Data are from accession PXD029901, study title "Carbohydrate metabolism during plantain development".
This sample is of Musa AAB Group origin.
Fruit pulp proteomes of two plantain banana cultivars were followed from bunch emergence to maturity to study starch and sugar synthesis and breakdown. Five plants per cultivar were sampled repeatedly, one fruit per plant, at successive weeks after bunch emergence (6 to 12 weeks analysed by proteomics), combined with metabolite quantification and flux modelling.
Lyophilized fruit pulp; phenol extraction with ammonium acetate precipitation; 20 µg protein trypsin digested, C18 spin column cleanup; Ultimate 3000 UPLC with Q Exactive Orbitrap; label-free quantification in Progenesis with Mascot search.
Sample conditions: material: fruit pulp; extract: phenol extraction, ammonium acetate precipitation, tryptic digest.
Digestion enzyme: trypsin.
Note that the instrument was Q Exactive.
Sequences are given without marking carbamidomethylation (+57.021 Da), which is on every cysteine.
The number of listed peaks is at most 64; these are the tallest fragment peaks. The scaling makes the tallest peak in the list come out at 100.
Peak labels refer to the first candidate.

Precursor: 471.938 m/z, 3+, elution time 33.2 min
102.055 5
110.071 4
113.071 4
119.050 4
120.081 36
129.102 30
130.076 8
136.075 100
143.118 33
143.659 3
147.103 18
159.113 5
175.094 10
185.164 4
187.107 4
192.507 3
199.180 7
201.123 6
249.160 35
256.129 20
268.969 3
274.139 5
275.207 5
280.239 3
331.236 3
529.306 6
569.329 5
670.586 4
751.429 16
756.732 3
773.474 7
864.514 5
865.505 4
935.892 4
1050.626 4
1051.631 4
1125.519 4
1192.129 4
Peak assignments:
102.055 E immonium
120.081 F immonium
129.102 y(1)-H2O
136.075 Y immonium
159.113 internal-SV-CO
187.107 internal-SV
201.123 internal-LS
249.160 a(2)
256.129 internal-SSV-H2O
274.139 internal-SSV
275.207 y(2)
569.329 y(10)^2
751.429 y(6)
864.514 y(7)
1050.626 y(9)
1051.631 y(9)+i
Hits:
* YLSSVLFESIKK (prob. 90%)
Chemical formula: C67H108N14O19; Explained intensity: 67%; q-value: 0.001; Neutral mass: 1412.792 Da; Order not fixed by the main ion series: Y1-L2, S4-V5, F7-I10